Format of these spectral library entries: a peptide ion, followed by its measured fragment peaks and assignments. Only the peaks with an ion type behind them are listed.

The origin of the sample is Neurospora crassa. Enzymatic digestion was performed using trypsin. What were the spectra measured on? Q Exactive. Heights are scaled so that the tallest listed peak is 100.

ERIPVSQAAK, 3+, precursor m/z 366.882
-----
101.072 / 7% = Imm-Q
102.056 / 8% = a1
112.088 / 5% = Imm-R-NH3
129.103 / 95% = y1-H2O
130.087 / 29% = y1-NH3
147.113 / 35% = y1
200.139 / 4% = y2-H2O
216.099 / 22% = internal-SQ
218.151 / 18% = y2
268.141 / 9% = b2-H2O
269.125 / 18% = b2-NH3
286.152 / 47% = b2
287.135 / 17% = internal-SQA
289.190 / 18% = y3
371.241 / 23% = a3
381.226 / 23% = b3-H2O
399.236 / 100% = b3
504.278 / 31% = y5
567.364 / 10% = a5
595.354 / 6% = b5
603.350 / 2% = y6
-----
Certainty: confident

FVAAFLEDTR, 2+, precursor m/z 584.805
-----
102.056 / 7% = Imm-E
112.088 / 3% = Imm-R-NH3
120.081 / 100% = Imm-F
143.119 / 7% = internal-VA-CO
158.092 / 6% = y1-NH3
171.113 / 7% = internal-VA
175.120 / 22% = y1
191.119 / 3% = internal-AF-CO
219.114 / 3% = internal-AF
219.150 / 38% = a2
233.166 / 11% = internal-FL-CO
242.151 / 3% = internal-VAA
247.145 / 16% = b2
261.161 / 5% = internal-FL
276.167 / 34% = y2
290.150 / 5% = internal-AAF
318.182 / 7% = b3
391.195 / 3% = y3
520.237 / 4% = y4
633.321 / 6% = y5
780.387 / 9% = y6
851.428 / 10% = y7
922.464 / 24% = y8
-----
Certainty: confident

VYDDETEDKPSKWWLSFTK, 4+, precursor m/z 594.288
-----
102.056 / 8% = Imm-E
120.081 / 17% = Imm-F
129.103 / 36% = y1-H2O
130.087 / 8% = y1-NH3
136.076 / 100% = Imm-Y
147.113 / 11% = y1
159.092 / 14% = Imm-W
201.124 / 3% = internal-LS
203.067 / 7% = internal-DD-CO
217.082 / 3% = internal-DE-CO
231.062 / 13% = internal-DD
235.145 / 29% = a2
244.130 / 5% = internal-DK
245.077 / 6% = internal-DE
248.161 / 10% = y2
251.104 / 7% = internal-YD-CO
263.140 / 4% = b2
279.098 / 6% = internal-YD
313.187 / 6% = internal-KPS
328.115 / 3% = internal-DET-H2O
346.126 / 5% = internal-DET
360.106 / 4% = internal-DDE
373.168 / 4% = internal-WW
394.126 / 4% = internal-YDD
395.230 / 5% = y3
482.263 / 10% = y4
640.348 / 5% = y10²⁺
704.396 / 6% = y11²⁺
781.430 / 10% = y6
826.428 / 6% = y13²⁺
967.503 / 7% = y7
1279.683 / 11% = y10
-----
Certainty: confident

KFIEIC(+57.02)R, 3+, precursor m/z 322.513
-----
101.108 / 7% = a1
102.056 / 22% = Imm-E
112.087 / 9% = Imm-R-NH3
120.081 / 22% = Imm-F
133.044 / 17% = Imm-C(cam)
158.093 / 13% = y1-NH3
175.119 / 57% = y1
248.176 / 3% = a2
258.160 / 12% = b2-H2O
259.144 / 4% = b2-NH3
276.171 / 13% = b2
318.124 / 21% = y2-NH3
335.150 / 100% = y2
361.260 / 6% = a3
371.246 / 18% = b3-H2O
389.256 / 18% = b3
448.235 / 24% = y3
500.286 / 8% = b4-H2O
559.266 / 28% = y4-H2O
577.278 / 2% = y4
-----
Certainty: confident

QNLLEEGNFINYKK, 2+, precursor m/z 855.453
-----
101.072 / 22% = a1
120.081 / 41% = Imm-F
129.103 / 95% = y1-H2O
130.087 / 19% = y1-NH3
136.076 / 27% = Imm-Y
147.113 / 35% = y1
199.181 / 12% = internal-LL-CO
200.139 / 15% = internal-NL-CO
215.139 / 15% = internal-LE-CO
225.099 / 53% = b2-H2O
226.083 / 70% = b2-NH3
227.176 / 9% = internal-LL
228.134 / 20% = internal-NL
243.109 / 100% = b2
243.134 / 23% = internal-LE
250.120 / 18% = internal-NY-CO
275.208 / 33% = y2
278.115 / 10% = internal-NY
292.168 / 20% = internal-YK
319.140 / 11% = internal-GNF
338.183 / 36% = b3-H2O
339.167 / 82% = b3-NH3
356.192 / 63% = b3
438.273 / 21% = y3
451.266 / 16% = b4-H2O
452.252 / 23% = b4-NH3
535.289 / 10% = y4-NH3
552.316 / 51% = y4
581.298 / 9% = b5-NH3
665.396 / 14% = y5
880.411 / 11% = b8-H2O
983.539 / 27% = y8
1027.478 / 11% = b9-H2O
1112.576 / 24% = y9
1223.596 / 9% = y10-H2O
1241.624 / 28% = y10
1354.708 / 17% = y11
1467.776 / 9% = y12
-----
Certainty: probable